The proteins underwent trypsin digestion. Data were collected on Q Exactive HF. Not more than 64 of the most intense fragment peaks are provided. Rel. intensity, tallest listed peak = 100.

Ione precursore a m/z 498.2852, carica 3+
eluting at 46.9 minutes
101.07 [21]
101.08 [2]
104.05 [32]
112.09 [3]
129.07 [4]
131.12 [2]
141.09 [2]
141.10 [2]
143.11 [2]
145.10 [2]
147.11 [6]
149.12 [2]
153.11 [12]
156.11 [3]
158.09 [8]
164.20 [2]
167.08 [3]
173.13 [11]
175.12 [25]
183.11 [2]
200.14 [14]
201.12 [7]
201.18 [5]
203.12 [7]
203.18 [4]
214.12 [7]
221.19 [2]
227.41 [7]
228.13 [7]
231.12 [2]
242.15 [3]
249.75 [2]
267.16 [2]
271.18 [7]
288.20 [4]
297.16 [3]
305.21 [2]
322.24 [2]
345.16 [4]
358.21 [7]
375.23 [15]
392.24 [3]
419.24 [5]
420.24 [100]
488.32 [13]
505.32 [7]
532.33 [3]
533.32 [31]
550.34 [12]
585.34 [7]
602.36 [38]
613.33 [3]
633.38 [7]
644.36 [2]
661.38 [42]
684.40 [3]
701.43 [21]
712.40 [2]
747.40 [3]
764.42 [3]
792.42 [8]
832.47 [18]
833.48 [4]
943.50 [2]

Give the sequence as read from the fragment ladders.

Given a precursor m/z of 498.2852 and a charge of 3+, the neutral mass equals 1491.834 Da.

y ions read from the C-terminal end; the starting point is water plus a proton (19.018):
y1 175.12: +156.10 = R
y2 288.20: +113.08 = L/I
y3 375.23: +87.03 = S
y4 488.32: +113.09 = L/I
y5 602.36: +114.04 = N
y6 701.43: +99.07 = V
y7 832.47: +131.04 = M
Remainder from the last y ion to MH+: 660.37 = an unread stretch

From a start of one proton (1.007), the b ions read from the N-terminal end:
b1 420.24: +419.23 = D with the terminal +304.21
b2 533.32: +113.08 = L/I
b3 661.38: +128.06 = Q
b4 792.42: +131.04 = M

Peptide matched to the spectrum: (itraq8)-DLQMVNISLR, computed mass 1491.839 Da. The mass differences alone cannot distinguish L from I.

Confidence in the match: 99%
Interpreted peaks: 101.07 (imm. Q); 104.05 (imm. M); 112.09 (imm. R-NH3); 158.09 (y1-NH3); 173.13 (internal IS-CO); 175.12 (y1); 183.11 (internal IS-H2O); 200.14 (internal NI-CO); 201.12 (internal IS); 214.12 (internal VN); 228.13 (internal NI); 242.15 (internal LQ); 271.18 (y2-NH3); 288.20 (y2); 305.21 (cleaved tag); 345.16 (internal MVN); 358.21 (y3-NH3); 375.23 (y3); 392.24 (a1); 420.24 (b1); 488.32 (y4); 505.32 (a2); 533.32 (b2); 585.34 (y5-NH3); 602.36 (y5); 633.38 (a3); 644.36 (b3-NH3); 661.38 (b3); 684.40 (y6-NH3); 701.43 (y6); 764.42 (a4); 792.42 (b4); 832.47 (y7); 943.50 (y8-NH3)